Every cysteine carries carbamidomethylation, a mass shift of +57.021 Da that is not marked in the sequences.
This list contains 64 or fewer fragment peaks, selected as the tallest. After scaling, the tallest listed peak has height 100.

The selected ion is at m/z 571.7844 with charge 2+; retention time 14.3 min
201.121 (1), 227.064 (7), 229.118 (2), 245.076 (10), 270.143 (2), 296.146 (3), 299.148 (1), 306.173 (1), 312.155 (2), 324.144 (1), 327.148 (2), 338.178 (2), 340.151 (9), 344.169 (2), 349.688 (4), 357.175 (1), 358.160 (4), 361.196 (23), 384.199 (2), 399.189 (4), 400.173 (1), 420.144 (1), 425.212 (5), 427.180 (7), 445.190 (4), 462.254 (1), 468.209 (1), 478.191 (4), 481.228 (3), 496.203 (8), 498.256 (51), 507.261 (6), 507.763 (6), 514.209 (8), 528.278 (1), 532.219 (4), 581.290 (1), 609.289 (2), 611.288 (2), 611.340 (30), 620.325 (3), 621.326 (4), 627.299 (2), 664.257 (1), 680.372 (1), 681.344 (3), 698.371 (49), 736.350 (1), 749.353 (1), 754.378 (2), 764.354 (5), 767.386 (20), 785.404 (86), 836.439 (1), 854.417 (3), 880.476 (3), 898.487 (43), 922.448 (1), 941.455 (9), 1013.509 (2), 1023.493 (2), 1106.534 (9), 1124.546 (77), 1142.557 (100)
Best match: EDLSSIHWR
Match probability: 0.99
Close rivals: n/a
PTMs: none
Chemical formula: C50H75N15O16
Mass error: +2.3 ppm
Matched intensity: 76%
Protein match: Oxysterol-binding protein homolog 4 (KES1, P35844)
Organism: Saccharomyces cerevisiae
Peaks accounted for:
  201.121 internal LS
  227.064 b2-18
  229.118 internal DL
  245.076 b2
  306.173 y4^2+
  324.144 internal HW
  340.151 b3-18
  344.169 y2-17
  349.688 y5^2+
  358.160 b3
  361.196 y2
  384.199 y6-18^2+
  425.212 internal SSIH
  427.180 b4-18
  445.190 b4
  481.228 y3-17
  498.256 y3
  507.261 y8^2+
  507.763 y8^2+ isotope
  514.209 b5-18
  532.219 b5
  611.340 y4
  627.299 b6-18
  681.344 y5-17
  698.371 y5
  764.354 b7-18
  767.386 y6-18
  785.404 y6
  880.476 y7-18
  898.487 y7
  1013.509 y8
  1142.557 prec

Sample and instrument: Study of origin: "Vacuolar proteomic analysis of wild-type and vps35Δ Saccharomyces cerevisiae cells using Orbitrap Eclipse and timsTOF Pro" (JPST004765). The sample material stems from Saccharomyces cerevisiae. Recorded for this sample: strain: BY4741; material: isolated vacuoles; genotype: wild type; time: stationary phase. Cleavage enzyme: trypsin.